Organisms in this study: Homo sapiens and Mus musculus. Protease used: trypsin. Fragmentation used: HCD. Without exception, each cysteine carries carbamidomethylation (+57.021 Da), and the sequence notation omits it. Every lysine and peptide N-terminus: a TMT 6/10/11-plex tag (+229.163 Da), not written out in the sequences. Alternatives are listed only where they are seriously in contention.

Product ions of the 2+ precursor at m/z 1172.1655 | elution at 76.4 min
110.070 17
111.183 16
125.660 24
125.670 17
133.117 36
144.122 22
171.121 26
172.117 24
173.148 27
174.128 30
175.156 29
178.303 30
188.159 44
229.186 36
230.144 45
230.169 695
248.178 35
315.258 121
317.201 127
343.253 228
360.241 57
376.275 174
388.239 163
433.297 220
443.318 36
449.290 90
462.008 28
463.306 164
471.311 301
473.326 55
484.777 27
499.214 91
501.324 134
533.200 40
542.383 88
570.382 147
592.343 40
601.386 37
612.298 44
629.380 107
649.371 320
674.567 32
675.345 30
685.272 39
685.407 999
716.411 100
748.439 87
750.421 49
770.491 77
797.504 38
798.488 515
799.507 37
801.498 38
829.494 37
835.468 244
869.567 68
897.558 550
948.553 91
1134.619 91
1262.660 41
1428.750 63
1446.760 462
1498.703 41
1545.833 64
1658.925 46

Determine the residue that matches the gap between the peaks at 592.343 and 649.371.
Measured gap 57.028 versus residue mass 57.021: a match to glycine (G).

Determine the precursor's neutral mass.
M = (m/z − 1.00728) × 2 = 2342.316 Da.

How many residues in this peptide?
18 residues.

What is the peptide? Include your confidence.
LQVDIVPSQGEISVGESK 0.99

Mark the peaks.
685.407 b4, 230.169 tag ion, 897.558 b6, 798.488 b5, 1446.760 y12, 649.371 y4, 471.311 b2, 835.468 y6, 343.253 b1, 376.275 y1, 463.306 y2, 570.382 b3, 315.258 a1, 499.214 PSQGE internal, 1134.619 y9, 948.553 y7, 542.383 a3, 748.439 y5, 770.491 a5, 869.567 a6, 1545.833 y13, 1428.750 y12-H2O, 1658.925 y14, 612.298 PSQGEI internal, 592.343 y3, 443.318 a2

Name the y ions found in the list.
y1, y2, y3, y4, y5, y6, y7, y9, y12, y13 and y14.

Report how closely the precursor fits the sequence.
Calculated m/z 1172.1622 implies an error of +2.8 ppm.

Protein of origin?
Neural cell adhesion molecule 1 (NCAM1, P13591, Homo sapiens), residues 20 to 37 (not unique: other genes encoding it, 1).